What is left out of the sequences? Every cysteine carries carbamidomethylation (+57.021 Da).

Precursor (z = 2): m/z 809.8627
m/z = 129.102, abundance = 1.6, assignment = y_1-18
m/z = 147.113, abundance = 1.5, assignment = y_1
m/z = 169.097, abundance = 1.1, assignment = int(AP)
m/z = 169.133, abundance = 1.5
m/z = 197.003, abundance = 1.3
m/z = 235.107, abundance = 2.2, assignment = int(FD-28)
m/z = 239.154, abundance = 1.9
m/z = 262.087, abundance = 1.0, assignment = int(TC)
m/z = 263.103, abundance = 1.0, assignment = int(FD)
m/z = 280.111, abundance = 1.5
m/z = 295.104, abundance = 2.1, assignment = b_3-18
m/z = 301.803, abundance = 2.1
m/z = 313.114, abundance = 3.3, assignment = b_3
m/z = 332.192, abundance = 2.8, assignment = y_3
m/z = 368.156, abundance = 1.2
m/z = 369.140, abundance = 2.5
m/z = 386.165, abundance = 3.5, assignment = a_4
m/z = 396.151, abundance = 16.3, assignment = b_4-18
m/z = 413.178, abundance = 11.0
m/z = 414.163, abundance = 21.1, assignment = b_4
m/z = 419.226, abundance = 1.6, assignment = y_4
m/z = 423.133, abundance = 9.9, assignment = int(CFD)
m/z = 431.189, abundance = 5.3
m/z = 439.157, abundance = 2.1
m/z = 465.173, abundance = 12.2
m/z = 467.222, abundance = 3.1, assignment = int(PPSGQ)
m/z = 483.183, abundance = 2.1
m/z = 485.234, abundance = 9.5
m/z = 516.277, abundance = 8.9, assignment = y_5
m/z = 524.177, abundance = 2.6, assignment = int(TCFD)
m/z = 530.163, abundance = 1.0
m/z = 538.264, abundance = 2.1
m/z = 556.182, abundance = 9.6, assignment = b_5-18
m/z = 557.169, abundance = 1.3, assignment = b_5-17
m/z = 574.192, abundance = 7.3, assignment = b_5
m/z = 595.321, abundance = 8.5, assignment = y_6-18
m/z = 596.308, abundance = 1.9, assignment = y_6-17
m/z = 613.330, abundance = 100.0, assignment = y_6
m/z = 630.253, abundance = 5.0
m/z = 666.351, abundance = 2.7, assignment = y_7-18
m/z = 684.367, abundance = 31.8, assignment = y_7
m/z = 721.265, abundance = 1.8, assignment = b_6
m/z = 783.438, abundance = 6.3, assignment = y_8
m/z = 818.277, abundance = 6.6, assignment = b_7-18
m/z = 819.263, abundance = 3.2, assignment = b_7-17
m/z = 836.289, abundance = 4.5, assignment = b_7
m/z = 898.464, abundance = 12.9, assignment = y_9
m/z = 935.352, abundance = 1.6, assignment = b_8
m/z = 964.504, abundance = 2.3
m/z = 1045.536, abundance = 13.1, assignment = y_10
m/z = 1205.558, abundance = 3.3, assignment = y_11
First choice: (-17.03)-QSNTCFDVAPPSGQK (confidence 0.99)
Mods: cyclisation to pyroglutamate on the N-terminus
Chemical formula: C68H103N19O25S
Mass error: +0.9 ppm
Intensity explained: 82%
Bond coverage: 11 of 14
Source protein: lytic cellulose monooxygenase (C4-dehydrogenating) (SMACR_01808, A0A8S9A2X0)
Species: Sordaria macrospora
Measured neutral mass: 1617.711 Da
Residues whose order the peaks leave open: Q1-N3, G13-Q14

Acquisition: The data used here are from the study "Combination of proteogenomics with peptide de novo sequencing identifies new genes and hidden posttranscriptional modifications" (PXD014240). The material is from Sordaria macrospora. Sample details: strain: R19027 (wild type); genotype: wild type; genome: PRJNA391581; material: mycelium; time: 7 days; medium: BMM liquid medium; method: trypsin digestion, pH 8. Protease used: trypsin.